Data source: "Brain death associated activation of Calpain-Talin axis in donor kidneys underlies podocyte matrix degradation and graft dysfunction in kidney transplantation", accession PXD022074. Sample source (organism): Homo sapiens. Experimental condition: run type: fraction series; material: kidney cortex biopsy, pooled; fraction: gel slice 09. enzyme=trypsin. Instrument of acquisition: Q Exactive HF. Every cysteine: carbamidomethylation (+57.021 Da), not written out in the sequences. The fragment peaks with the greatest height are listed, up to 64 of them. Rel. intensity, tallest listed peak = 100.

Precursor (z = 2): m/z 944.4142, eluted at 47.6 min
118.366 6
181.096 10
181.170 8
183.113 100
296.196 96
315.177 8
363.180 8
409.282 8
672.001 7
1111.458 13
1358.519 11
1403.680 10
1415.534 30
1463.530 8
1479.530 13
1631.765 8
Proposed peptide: (+26)-VGLIGSCTNSSYEDM(ox)GR, 0.40
Neutral mass: 1886.814 Da
Labelled peaks: [(183.113, "b2"), (296.196, "b3"), (315.177, "y3-CH4SO"), (409.282, "b4"), (1111.458, "y10-CH4SO"), (1358.519, "y12-CH4SO"), (1479.530, "y13")]